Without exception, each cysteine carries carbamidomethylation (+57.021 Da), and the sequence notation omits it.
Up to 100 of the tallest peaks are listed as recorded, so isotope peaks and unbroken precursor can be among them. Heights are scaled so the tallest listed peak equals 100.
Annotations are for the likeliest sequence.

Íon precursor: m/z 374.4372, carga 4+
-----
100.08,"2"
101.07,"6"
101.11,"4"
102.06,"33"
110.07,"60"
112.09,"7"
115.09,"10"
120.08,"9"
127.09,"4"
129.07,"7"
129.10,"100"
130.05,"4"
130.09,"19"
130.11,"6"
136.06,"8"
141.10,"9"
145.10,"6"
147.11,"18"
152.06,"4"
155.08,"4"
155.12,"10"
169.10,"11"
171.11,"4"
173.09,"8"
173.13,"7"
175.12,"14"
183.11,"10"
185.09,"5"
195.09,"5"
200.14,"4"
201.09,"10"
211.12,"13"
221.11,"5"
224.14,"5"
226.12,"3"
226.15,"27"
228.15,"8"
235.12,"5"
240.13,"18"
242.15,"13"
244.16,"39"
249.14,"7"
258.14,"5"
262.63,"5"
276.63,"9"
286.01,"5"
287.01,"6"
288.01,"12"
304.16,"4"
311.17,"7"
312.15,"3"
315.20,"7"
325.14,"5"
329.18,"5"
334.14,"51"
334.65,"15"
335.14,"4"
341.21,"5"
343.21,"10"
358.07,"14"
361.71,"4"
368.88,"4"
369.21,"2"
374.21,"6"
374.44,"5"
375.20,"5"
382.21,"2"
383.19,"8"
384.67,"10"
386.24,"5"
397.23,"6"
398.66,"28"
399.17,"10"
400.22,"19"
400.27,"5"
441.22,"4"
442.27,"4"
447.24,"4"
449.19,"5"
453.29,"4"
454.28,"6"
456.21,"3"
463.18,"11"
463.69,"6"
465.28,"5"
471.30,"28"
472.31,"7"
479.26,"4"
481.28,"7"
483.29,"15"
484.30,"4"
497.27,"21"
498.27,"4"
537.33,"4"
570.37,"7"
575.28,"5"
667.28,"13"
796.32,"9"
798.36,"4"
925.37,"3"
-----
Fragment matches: y1 147.11, y2 244.16, y3 400.27, y4 471.30, y5 570.37, b4^2 276.63, b5 667.28, b5^2 334.14, b6 796.32, b6^2 398.66, b7 925.37, b7^2 463.18, y1-H2O 129.10, y1-NH3 130.09, y2-H2O 226.15, y4-H2O 453.29, y4-NH3 454.28, b5-H2O^2 325.14, parent^4 374.44, K immonium 101.11, E immonium 102.06, H immonium 110.07, R-NH3 immonium 112.09, y1-H2O iso1 130.11, b5^2 iso1 334.65, b5^2 iso2 335.14, b6^2 iso1 399.17, b7^2 iso1 463.69, y4 iso1 472.31
Best match: HREEDEEVARPK (99%)
Mods: none; Chemical formula: C61H99N21O23; Mass error: -1.7 ppm; From protein: Transcription elongation factor spt-6 (spt-6, Q8NIV6); Location: 180-191; Taxon: Neurospora crassa; Precursor neutral mass: 1493.720 Da

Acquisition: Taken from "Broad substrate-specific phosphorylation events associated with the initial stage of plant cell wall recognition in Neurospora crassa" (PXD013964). Sample from Neurospora crassa. Conditions of this sample: strain: FGSC 2489; genotype: wild type; medium: Vogel's salts, pre-grown on 2% sucrose; treatment: glucomannodextrins; dose: 2 mM; time: 2 minute. Digestion protease: trypsin. For these measurements the instrument was Q Exactive.